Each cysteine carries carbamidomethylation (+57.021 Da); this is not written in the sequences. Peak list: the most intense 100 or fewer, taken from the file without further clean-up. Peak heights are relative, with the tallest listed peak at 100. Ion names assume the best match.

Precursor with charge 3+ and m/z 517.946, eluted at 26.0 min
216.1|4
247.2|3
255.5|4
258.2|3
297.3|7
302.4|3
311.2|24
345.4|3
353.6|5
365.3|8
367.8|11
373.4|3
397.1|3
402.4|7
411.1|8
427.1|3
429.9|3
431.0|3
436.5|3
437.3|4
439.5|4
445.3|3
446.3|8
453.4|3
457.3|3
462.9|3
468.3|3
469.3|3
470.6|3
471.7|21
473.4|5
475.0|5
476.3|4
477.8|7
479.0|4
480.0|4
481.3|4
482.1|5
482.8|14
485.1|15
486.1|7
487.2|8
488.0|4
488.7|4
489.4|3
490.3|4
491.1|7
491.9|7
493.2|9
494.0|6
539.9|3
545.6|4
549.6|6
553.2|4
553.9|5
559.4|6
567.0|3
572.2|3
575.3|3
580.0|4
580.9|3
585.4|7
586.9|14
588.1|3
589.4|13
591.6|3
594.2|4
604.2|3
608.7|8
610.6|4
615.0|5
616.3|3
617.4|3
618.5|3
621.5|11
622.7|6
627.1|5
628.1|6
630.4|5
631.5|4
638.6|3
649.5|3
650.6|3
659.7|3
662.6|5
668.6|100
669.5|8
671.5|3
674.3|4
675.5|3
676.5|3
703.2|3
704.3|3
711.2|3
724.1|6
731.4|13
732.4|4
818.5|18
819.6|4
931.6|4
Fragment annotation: b(5)++ at 311.2, y(8) at 818.5, y(7) at 731.4, b(11)++ at 589.4, b(5) at 621.5, b(6)++ at 367.8, b(4) at 493.2, y(4) at 446.3, b(7)++ at 411.1, b(3) at 365.3, y(5) at 559.4, y(6) at 674.3, y(8) isotope at 819.6, y(7) isotope at 732.4, y(9) at 931.6
Call: ARHQQLSGDLAVEK
Estimated confidence: secure
Molecular formula: C65H110N22O22; Theoretical neutral mass: 1550.8165 Da; Intensity explained: 23%; Backbone bonds with an ion: 9 of 13; Species: Mus musculus; Observed mass: 1550.816 Da

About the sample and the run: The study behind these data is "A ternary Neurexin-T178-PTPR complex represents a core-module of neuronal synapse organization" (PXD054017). Species in the dataset: Mus musculus and Rattus norvegicus. Conditions of this sample: material: brain membrane fraction; treatment: affinity purification with anti-RTN4R; method: Orbitrap Elite, CID top10. Digested with trypsin. Fragments were measured at unit resolution, so match them within 0.5 m/z.